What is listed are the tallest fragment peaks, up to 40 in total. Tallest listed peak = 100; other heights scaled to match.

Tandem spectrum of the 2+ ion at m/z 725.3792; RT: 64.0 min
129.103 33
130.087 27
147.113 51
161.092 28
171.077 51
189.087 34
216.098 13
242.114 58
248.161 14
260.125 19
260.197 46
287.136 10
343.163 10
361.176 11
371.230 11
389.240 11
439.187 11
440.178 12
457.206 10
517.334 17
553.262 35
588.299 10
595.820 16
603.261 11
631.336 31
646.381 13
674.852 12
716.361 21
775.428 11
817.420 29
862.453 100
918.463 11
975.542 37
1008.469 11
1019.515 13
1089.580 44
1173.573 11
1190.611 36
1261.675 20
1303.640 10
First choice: TSATNLSEEKEIK [99%]
Modified residues: none
Molecular formula: C60H104N16O25
Precursor error: +5.5 ppm
Intensity explained: 78%
Backbone bonds with an ion: 12 of 12
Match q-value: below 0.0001
Protein match: Zinc finger CW-type PWWP domain protein 1 (Zcwpw1, Q6IR42)
Residues: 539-551
Organism: Mus musculus
Measured neutral mass: 1448.744 Da
Order not shown by the fragments: none
Interpreted peaks:
129.103 33 y1-H2O
130.087 27 y1-NH3
147.113 51 y1
161.092 28 a2
171.077 51 b2-H2O
189.087 34 b2
216.098 13 internal TN
242.114 58 b3-H2O
248.161 14 unknown
260.125 19 b3
260.197 46 y2
287.136 10 internal ATN
343.163 10 b4-H2O
361.176 11 b4
371.230 11 y3-H2O
389.240 11 y3
439.187 11 unknown
440.178 12 unknown
457.206 10 b5-H2O
517.334 17 y4
553.262 35 unknown
588.299 10 b6
595.820 16 y10^2
603.261 11 unknown
631.336 31 y11^2
646.381 13 y5
674.852 12 y12^2
716.361 21 unknown
775.428 11 y6
817.420 29 unknown
862.453 100 y7
918.463 11 unknown
975.542 37 y8
1008.469 11 unknown
1019.515 13 unknown
1089.580 44 y9
1173.573 11 unknown
1190.611 36 unknown
1261.675 20 y11
1303.640 10 b12

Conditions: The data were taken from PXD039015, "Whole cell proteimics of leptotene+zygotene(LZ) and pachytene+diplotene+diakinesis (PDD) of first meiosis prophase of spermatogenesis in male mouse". This one is from Mus musculus. Cleavage enzyme: trypsin. Mass spectrometer Q Exactive Plus, fragmentation HCD.